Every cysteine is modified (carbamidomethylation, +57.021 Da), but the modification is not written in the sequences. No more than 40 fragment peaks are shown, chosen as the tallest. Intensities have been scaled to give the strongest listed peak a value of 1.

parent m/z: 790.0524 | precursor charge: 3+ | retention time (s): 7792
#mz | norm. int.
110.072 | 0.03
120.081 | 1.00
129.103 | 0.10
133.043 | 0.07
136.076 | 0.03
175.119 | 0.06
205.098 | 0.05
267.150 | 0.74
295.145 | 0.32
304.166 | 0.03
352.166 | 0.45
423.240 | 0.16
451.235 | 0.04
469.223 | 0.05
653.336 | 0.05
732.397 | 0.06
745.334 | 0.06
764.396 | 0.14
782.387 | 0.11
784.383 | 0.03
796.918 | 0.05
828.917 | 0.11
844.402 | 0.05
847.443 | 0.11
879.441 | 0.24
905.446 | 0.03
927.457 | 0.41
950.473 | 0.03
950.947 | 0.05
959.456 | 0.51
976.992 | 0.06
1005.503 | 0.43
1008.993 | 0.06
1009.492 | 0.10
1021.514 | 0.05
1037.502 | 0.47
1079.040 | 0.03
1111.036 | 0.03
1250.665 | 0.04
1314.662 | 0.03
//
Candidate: FFGVCTEGRPLLM(+15.99)VFEYMR
Confidence in the match: 99%
Mods: oxidation on M13
Calculated monoisotopic mass: 2367.1214 Da
Precursor mass error: +5.9 ppm
Measured neutral mass: 2367.135 Da
Annotated peaks: 120.081 is Imm-F | 133.043 is Imm-C(cam) | 136.076 is Imm-Y | 175.119 is y(1)+ | 205.098 is internal FG | 267.150 is a(2)+ | 295.145 is b(2)+ | 304.166 is internal FGV | 352.166 is b(3)+ | 423.240 is a(4)+ | 451.235 is b(4)+ | 469.223 is y(3)+ | 732.397 is y(12)-CH4SO++ | 745.334 is y(5)+ | 764.396 is y(12)++ | 796.918 is y(13)-CH4SO++ | 828.917 is y(13)++ | 844.402 is y(6)+ | 847.443 is y(14)-CH4SO++ | 879.441 is y(14)++ | 927.457 is y(15)-CH4SO++ | 950.947 is y(15)-NH3++ | 959.456 is y(15)++ | 976.992 is y(16)-CH4SO++ | 1005.503 is y(17)-CH4SO++ | 1008.993 is y(16)++ | 1009.492 is y(16)++ isotope | 1037.502 is y(17)++ | 1079.040 is y(18)-CH4SO++ | 1111.036 is y(18)++ | 1250.665 is y(10)-CH4SO+ | 1314.662 is y(10)+

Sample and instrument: Taxon: Homo sapiens. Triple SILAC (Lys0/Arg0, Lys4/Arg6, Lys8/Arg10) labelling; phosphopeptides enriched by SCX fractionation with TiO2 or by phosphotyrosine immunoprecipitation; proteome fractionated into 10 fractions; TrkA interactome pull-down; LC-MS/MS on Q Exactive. The sample: strain: SH-SY5Y; material: cells; genotype: tetracycline-inducible TrkA expression, induced; treatment: NGF, unstimulated control (SILAC mix); method: Q Exactive, triple SILAC labelling; extract: TrkA interactome pull-down; silac time points: 0, 5, 10 min. The protein sample was treated with trypsin for digestion. Fragmentation: HCD.